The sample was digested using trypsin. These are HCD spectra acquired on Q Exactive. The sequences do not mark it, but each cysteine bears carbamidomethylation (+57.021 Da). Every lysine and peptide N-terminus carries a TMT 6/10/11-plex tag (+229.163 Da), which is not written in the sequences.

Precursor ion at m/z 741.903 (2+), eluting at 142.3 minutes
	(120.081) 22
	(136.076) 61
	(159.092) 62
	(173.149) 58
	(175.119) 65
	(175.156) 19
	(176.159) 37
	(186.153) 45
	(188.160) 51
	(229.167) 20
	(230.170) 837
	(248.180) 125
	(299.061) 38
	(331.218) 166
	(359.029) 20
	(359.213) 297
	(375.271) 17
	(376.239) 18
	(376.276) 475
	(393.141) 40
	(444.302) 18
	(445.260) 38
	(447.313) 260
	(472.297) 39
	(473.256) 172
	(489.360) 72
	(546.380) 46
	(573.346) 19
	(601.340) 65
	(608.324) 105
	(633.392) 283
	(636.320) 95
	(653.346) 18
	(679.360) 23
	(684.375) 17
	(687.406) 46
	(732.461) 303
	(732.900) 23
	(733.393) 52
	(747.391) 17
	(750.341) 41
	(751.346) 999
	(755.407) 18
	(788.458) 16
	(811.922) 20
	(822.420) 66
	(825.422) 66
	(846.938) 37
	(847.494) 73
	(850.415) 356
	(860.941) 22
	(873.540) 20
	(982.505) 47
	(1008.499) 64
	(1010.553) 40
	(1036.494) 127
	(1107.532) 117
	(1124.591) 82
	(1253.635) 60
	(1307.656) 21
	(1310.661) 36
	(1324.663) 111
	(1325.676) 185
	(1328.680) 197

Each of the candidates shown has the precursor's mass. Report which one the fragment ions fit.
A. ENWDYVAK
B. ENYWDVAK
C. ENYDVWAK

Result: C, ENYDVWAK.

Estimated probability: 99%
Annotated peaks:
m/z 751.346: b4
m/z 230.170: cleaved tag
m/z 376.276: y1
m/z 850.415: b5
m/z 732.461: y4
m/z 359.213: b1
m/z 633.392: y3
m/z 447.313: y2
m/z 473.256: b2
m/z 331.218: a1
m/z 1036.494: b6
m/z 1107.532: b7
m/z 608.324: a3
m/z 636.320: b3
m/z 1124.591: y7
m/z 847.494: y5
m/z 822.420: a5
m/z 1008.499: a6
m/z 159.092: imm W
m/z 136.076: imm Y
m/z 733.393: parent-NH3++
m/z 393.141: int NYD
m/z 1010.553: y6
m/z 445.260: a2
m/z 732.900: parent-H2O++